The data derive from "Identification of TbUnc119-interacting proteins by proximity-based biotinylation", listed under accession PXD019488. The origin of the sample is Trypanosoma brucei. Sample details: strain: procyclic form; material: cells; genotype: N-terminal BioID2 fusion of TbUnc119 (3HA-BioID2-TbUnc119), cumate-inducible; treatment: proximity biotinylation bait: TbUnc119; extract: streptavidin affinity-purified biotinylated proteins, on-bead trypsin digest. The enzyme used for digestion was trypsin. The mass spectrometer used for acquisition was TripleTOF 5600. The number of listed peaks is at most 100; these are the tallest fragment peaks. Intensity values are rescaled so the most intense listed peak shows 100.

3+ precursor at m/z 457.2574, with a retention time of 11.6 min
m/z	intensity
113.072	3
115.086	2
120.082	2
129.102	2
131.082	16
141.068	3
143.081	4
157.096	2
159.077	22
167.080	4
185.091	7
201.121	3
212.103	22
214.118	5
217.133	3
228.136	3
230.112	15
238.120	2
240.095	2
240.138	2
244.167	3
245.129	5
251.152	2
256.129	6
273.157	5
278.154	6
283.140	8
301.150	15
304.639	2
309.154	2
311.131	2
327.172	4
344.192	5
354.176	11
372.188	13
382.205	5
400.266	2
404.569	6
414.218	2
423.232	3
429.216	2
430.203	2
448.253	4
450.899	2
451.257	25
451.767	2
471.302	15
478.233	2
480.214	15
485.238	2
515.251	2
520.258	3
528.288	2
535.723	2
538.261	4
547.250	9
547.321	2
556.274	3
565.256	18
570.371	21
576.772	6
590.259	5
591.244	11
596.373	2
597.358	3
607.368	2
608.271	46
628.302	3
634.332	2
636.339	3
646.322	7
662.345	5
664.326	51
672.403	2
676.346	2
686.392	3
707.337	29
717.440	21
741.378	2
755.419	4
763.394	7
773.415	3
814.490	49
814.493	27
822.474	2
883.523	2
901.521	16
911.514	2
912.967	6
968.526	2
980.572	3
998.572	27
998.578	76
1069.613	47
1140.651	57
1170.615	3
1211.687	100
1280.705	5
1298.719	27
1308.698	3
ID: ASAAAPSPFVARPK (secure, 99%)
Modifications: none
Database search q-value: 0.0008
Observed mass: 1368.750 Da
Annotated peaks: {"int(AA-CO)": 115.086, "immonium F": 120.082, "y1-H2O": 129.102, "a2": 131.082, "b2-H2O": 141.068, "int(AA)": 143.081, "int(PS-CO)": 157.096, "b2": 159.077, "int(PS-H2O)": 167.080, "int(PS)": 185.091, "b3-H2O": 212.103, "int(AAA)": 214.118, "int(PF-CO)": 217.133, "b3": 230.112, "int(APS-H2O)": 238.120, "y2": 244.167, "int(PF)": 245.129, "int(APS)": 256.129, "a4": 273.157, "b4-H2O": 283.140, "b4": 301.150, "a5": 344.192, "b5-H2O": 354.176, "b5": 372.188, "y3": 400.266, "y12+++": 404.569, "y4": 471.302, "b7-H2O": 538.261, "b7": 556.274, "y5": 570.371, "y6": 717.440, "y7": 814.493, "y8": 901.521, "y9-H2O": 980.572, "y9": 998.578, "y10": 1069.613, "y11": 1140.651, "y12": 1211.687, "y13-H2O": 1280.705, "y13": 1298.719}
Probably mixed in: KFSDSVVQSDMK, charge 3, m/z 457.56; its peaks: y2 278.154, y4 480.214, y5 608.271, b6 664.326, y6 707.337, b7 763.394